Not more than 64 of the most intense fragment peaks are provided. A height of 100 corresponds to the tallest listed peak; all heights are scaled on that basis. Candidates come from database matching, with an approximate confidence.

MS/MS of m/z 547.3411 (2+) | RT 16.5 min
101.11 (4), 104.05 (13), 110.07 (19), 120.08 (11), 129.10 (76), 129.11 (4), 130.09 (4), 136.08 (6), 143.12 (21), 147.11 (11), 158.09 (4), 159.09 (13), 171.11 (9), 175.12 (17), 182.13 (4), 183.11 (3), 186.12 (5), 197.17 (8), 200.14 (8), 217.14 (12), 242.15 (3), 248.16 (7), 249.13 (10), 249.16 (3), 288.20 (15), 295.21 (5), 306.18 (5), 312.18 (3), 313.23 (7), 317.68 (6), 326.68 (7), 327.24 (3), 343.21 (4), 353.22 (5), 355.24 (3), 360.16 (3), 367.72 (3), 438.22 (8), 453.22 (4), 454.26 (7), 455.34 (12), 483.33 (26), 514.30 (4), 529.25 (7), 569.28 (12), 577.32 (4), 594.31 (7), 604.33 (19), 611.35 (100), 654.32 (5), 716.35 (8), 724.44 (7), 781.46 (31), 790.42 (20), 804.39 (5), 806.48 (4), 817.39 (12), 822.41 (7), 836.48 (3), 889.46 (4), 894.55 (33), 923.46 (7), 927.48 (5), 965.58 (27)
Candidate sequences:
  KALGIPPEIR [99%]
Elemental formula: C50H88N14O13; Mass error: +1.9 ppm; Cleavages seen: 8 of 9; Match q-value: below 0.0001; Protein: Nitroreductase family (DEACI_2086, A0A8S0W828); Species: Acididesulfobacillus acetoxydans
Explained peaks:
611.35	y(5)
894.55	y(8)
781.46	y(7)
965.58	y(9)
483.33	b(5)
143.12	int(LG-CO)
175.12	y(1)
288.20	y(2)
455.34	a(5)
171.11	int(LG)
200.14	b(2)
313.23	b(3)
724.44	y(6)
295.21	b(3)-H2O
353.22	b(4)-NH3
306.18	y(5)++
129.11	immonium R
158.09	y(1)-NH3
806.48	b(8)
101.11	a(1)
182.13	b(2)-H2O
514.30	y(4)
242.15	int(ALG)
183.11	b(2)-NH3
355.24	int(ALGI)

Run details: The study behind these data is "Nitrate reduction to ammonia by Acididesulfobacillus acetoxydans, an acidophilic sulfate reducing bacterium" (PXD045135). The sample was sourced from Acididesulfobacillus acetoxydans. Protease used: trypsin. Note that the data were acquired on Orbitrap Exploris 480 with HCD fragmentation.